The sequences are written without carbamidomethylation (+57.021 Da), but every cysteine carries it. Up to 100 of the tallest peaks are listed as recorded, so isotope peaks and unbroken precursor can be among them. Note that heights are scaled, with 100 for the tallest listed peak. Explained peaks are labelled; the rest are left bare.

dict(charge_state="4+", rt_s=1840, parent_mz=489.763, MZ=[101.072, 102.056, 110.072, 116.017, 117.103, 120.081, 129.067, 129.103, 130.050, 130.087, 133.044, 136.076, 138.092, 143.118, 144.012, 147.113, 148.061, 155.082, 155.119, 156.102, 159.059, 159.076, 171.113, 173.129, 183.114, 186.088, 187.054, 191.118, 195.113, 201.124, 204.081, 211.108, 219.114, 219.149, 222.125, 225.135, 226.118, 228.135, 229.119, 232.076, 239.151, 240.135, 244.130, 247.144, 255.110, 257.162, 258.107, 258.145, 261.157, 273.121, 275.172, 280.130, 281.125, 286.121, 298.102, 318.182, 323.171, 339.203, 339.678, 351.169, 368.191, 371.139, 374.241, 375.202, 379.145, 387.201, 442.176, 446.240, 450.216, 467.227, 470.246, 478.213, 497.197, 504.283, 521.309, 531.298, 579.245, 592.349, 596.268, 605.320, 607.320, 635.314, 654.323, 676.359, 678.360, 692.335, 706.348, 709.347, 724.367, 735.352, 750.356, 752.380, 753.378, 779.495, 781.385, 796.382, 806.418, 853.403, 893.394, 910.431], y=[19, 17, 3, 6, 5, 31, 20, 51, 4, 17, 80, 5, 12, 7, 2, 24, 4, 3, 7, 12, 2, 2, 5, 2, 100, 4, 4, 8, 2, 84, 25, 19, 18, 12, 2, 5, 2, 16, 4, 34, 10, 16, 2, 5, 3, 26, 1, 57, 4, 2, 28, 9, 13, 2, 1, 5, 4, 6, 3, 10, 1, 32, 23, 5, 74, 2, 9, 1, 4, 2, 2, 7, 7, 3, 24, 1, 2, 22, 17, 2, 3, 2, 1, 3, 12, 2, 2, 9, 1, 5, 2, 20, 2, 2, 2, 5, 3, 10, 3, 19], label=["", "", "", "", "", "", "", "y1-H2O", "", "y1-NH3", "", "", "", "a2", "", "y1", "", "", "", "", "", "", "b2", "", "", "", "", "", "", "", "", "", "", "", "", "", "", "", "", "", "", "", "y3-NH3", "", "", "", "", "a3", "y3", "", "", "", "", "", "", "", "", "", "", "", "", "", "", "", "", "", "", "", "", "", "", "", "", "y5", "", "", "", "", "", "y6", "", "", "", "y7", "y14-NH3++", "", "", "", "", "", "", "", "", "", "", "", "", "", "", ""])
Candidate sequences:
- VADNPSKPGMLAVATDKGGK, 90%
Monoisotopic mass: 1955.0146 Da; Share of listed intensity explained: 15%; Bond coverage: 6 of 19; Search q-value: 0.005; Order not fixed by the main ion series: V1-A2, D3-V13, D16-K17
Probable second peptide in the scan: EVCAFVQK, 2+, precursor 490.75. Ions: b2 = 229.119, y2 = 275.172, y3 = 374.241, y4 = 521.309, y5 = 592.349, y6 = 752.380

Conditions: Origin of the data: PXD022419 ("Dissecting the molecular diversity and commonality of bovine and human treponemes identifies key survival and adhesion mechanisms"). The sample was digested using trypsin. Acquisition instrument: Q Exactive.